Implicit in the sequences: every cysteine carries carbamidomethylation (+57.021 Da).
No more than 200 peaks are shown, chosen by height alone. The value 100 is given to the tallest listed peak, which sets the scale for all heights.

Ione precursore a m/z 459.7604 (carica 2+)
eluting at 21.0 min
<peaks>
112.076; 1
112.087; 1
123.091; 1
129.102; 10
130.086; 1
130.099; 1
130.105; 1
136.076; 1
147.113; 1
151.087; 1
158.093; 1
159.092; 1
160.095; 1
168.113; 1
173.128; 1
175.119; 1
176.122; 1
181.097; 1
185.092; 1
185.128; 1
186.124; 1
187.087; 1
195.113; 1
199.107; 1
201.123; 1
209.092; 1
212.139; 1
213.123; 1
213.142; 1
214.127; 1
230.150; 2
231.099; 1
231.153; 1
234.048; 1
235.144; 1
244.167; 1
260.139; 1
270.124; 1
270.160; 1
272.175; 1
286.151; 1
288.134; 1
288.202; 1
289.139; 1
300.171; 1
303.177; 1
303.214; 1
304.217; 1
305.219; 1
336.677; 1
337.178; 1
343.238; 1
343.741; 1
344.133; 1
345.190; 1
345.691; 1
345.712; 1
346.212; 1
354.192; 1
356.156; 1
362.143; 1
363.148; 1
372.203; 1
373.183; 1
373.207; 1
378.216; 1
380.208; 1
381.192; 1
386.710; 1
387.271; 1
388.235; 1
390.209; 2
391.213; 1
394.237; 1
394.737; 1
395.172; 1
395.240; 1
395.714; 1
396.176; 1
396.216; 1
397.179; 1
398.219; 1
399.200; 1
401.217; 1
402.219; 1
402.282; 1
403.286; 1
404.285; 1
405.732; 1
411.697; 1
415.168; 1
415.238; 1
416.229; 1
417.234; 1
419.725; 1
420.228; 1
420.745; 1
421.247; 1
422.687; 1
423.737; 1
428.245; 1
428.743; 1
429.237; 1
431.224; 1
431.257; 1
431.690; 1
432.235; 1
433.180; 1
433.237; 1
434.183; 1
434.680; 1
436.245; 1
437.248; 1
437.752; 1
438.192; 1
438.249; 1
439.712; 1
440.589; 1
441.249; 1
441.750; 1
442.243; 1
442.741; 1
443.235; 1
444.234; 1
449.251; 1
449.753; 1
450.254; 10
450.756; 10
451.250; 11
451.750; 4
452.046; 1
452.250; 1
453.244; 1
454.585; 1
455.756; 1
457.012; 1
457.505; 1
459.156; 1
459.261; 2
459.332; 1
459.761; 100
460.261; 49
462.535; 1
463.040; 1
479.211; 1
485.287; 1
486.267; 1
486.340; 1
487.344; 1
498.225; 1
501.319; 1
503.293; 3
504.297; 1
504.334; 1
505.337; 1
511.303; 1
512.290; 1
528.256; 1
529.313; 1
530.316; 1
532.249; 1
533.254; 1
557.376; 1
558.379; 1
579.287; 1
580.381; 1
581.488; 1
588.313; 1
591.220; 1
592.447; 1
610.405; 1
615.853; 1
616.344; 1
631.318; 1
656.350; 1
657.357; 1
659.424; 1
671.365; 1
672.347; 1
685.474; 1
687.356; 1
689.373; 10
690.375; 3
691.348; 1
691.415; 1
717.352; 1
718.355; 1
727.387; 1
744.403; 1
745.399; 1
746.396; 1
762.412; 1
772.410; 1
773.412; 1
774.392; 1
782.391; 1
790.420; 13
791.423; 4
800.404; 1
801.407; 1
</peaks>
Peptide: KTWLSQR - very high
Mods: none | Molecular formula: C41H67N13O11 | Calculated monoisotopic mass: 917.5083 Da | Precursor mass error: -2.2 ppm | Observed mass: 917.506 Da
Assignments: 112.087 imm(R-17) | 158.093 y1-17 | 159.092 imm(W) | 160.095 imm(W)+i | 173.128 internal-LS-28 | 175.119 y1 | 176.122 y1+i | 201.123 internal-LS | 212.139 b2-18 | 213.123 b2-17 | 213.142 b2-18+i | 214.127 b2-17+i | 230.150 b2 | 231.153 b2+i | 260.139 internal-TW-28 | 270.124 internal-TW-18 | 272.175 internal-WL-28 | 286.151 y2-17 | 288.134 internal-TW | 289.139 internal-TW+i | 300.171 internal-WL | 303.177 y2 | 336.677 y5-17^2 | 337.178 y5-17^2+i | 345.190 y5^2 | 345.691 y5^2+i | 372.203 y3-18 | 373.183 y3-17 | 373.207 y3-18+i | 386.710 y6-18^2 | 388.235 a3 | 390.209 y3 | 391.213 y3+i | 395.714 y6^2 | 396.216 y6^2+i | 398.219 b3-18 | 399.200 b3-17 | 401.217 internal-TWL | 402.219 internal-TWL+i | 416.229 b3 | 417.234 b3+i | 451.250 precursor-17^2 | 451.750 precursor-17^2+i | 452.250 precursor-17^2+2i | 459.761 precursor^2 | 460.261 precursor^2+i | 485.287 y4-18 | 486.267 y4-17 | 501.319 a4 | 503.293 y4 | 504.297 y4+i | 511.303 b4-18 | 512.290 b4-17 | 529.313 b4 | 530.316 b4+i | 616.344 b5 | 671.365 y5-18 | 672.347 y5-17 | 689.373 y5 | 690.375 y5+i | 744.403 b6 | 772.410 y6-18 | 773.412 y6-18+i | 790.420 y6 | 791.423 y6+i

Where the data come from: Recorded for this sample: run type: standard. Fragmented using HCD. Origin: chemical peptide synthesis.